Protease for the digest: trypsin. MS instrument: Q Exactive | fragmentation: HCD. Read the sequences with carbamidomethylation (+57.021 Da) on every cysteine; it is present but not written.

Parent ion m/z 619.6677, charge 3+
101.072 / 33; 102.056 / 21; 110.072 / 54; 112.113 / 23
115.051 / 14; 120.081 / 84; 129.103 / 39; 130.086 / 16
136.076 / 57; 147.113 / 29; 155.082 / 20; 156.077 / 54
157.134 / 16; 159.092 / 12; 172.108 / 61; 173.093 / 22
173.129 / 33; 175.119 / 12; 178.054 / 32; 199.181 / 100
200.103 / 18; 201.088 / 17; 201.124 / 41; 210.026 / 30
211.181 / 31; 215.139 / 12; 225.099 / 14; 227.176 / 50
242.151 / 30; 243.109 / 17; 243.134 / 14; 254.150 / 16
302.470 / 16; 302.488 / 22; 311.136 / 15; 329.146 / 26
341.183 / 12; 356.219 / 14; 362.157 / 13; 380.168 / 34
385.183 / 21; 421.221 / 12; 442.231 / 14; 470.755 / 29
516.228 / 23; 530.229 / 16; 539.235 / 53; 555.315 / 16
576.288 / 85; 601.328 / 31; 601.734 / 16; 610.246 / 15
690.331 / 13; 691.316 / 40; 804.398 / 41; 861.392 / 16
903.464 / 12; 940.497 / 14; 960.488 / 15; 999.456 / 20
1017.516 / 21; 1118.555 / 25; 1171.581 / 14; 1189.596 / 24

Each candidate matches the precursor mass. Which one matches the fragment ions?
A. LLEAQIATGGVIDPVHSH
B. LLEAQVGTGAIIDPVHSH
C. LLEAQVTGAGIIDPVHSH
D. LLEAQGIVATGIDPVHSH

A fits best. b and y ions matched to peaks: 14 for A, 10 for B, 10 for C and 9 for D.

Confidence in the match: 99%
What each peak is: 101.072 imm(Q), 102.056 imm(E), 110.072 imm(H), 156.077 y1, 199.181 a2, 225.099 y2-H2O, 227.176 b2, 243.109 y2, 311.136 int(EAQ-H2O), 329.146 int(EAQ), 356.219 b3, 362.157 y3-H2O, 380.168 y3, 421.221 int(PVHS), 442.231 int(LEAQ), 555.315 b5, 576.288 y5, 691.316 y6, 804.398 y7, 903.464 y8, 960.488 y9, 1017.516 y10, 1118.555 y11, 1171.581 y12-H2O, 1189.596 y12